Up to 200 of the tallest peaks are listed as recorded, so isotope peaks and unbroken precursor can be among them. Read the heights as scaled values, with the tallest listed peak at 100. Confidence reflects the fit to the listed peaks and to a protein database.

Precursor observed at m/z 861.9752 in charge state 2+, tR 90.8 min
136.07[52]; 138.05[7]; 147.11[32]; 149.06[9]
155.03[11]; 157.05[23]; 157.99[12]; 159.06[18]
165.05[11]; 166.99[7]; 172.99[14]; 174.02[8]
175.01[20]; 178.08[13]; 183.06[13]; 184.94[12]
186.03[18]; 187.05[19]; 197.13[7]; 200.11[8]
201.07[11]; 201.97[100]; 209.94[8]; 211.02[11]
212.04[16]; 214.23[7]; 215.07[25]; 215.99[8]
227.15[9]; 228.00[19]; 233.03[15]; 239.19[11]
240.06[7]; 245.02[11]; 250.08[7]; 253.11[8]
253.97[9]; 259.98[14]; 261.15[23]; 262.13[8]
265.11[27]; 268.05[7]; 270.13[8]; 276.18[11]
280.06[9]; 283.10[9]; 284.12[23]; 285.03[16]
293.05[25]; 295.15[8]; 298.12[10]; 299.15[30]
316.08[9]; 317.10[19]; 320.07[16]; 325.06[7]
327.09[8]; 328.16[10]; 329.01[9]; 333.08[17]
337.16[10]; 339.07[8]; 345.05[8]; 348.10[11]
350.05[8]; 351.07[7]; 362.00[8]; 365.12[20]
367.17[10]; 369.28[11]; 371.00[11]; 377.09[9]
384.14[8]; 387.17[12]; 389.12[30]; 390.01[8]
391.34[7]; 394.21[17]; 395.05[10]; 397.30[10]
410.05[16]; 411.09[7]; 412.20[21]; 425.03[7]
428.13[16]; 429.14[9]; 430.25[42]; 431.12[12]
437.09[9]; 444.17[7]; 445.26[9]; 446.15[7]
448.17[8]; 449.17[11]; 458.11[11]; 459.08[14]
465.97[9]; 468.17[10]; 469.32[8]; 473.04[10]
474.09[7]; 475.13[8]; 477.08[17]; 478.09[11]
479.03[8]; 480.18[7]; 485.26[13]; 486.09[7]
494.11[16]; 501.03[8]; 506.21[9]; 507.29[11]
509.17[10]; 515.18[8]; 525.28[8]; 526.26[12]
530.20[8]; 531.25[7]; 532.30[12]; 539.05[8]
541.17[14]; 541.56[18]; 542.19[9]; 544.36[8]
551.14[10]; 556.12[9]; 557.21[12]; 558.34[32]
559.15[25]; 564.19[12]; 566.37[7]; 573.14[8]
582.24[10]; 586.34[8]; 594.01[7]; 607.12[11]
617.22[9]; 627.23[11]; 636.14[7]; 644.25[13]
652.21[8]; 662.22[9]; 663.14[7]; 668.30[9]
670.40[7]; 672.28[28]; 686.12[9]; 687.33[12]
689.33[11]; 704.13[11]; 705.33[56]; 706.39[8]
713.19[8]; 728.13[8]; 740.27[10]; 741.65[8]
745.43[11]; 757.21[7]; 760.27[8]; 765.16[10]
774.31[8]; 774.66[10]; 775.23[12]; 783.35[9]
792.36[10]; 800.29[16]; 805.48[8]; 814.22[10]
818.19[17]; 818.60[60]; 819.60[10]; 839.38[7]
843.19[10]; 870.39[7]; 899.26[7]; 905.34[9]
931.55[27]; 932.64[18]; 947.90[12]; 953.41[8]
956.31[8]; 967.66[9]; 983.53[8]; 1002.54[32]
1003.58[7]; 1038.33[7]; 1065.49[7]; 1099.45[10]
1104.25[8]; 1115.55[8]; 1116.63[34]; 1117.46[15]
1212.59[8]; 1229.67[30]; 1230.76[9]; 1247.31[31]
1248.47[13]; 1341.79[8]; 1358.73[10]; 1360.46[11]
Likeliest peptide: SNYELNAILFQLGIK
Reliability: confident, 99%
Mods: none
Calculated mass: 1721.9352 Da
Intensity explained: 29%
Observed mass: 1721.936 Da
Stretches of unproven order: S1-N2, G13-I14
Peaks accounted for: 136.07 is immonium Y | 147.11 is y1 | 184.94 is b2-NH3 | 201.97 is b2 | 299.15 is y3-H2O | 317.10 is y3 | 337.16 is a3 | 348.10 is b3-NH3 | 365.12 is b3 | 430.25 is y4 | 431.12 is y4 M+1 | 477.08 is b4-NH3 | 494.11 is b4 | 558.34 is y5 | 687.33 is y6-H2O | 705.33 is y6 | 706.39 is y6 M+1 | 774.31 is b7-H2O | 775.23 is b7-NH3 | 792.36 is b7 | 818.60 is y7 or y14++ | 905.34 is b8 | 931.55 is y8 | 932.64 is y8 M+1 | 1002.54 is y9 | 1003.58 is y9 M+1 | 1116.63 is y10 | 1117.46 is y10 M+1 | 1229.67 is y11 | 1230.76 is y11 M+1 | 1341.79 is y12-NH3 | 1358.73 is y12

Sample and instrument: Digest: trypsin. Fragmentation = HCD. MS2 resolution: low (0.5 m/z tolerance).